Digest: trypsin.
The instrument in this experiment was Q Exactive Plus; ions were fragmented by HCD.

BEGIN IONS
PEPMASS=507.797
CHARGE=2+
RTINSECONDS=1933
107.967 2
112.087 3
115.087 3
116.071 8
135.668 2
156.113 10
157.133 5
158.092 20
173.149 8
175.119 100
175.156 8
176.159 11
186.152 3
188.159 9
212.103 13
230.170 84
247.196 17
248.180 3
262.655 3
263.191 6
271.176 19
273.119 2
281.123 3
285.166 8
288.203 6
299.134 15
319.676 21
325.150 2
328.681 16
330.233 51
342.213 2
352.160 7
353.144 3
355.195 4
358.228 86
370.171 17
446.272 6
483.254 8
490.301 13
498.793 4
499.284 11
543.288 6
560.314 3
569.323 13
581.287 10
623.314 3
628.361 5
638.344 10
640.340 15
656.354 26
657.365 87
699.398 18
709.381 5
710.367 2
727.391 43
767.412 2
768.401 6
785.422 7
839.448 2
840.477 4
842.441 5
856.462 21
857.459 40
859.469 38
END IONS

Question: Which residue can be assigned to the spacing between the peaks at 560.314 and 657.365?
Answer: The gap equals 97.051 and corresponds to proline (P), which has a residue mass of 97.053.

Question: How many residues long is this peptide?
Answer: Its length is 7 residues.

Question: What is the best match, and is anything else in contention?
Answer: [TMT6plex]-QPNSAIR, firm

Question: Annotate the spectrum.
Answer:
  112.087 immonium R-NH3
  158.092 y1-NH3+
  175.119 y1+
  212.103 internal PN
  230.170 intact tag
  271.176 y2-NH3+
  273.119 internal NSA
  281.123 internal PNS-H2O
  288.203 y2+
  299.134 internal PNS
  330.233 a1+
  342.213 y3-NH3+
  358.228 b1+
  370.171 internal PNSA
  446.272 y4+
  483.254 internal PNSAI
  498.793 parent-H2O++
  499.284 parent-NH3++
  543.288 y5-NH3+
  560.314 y5+
  569.323 b3+
  628.361 a4+
  638.344 b4-H2O+
  640.340 y6-NH3+
  656.354 b4+
  657.365 y6+
  699.398 a5+
  709.381 b5-H2O+
  710.367 b5-NH3+
  727.391 b5+
  840.477 b6+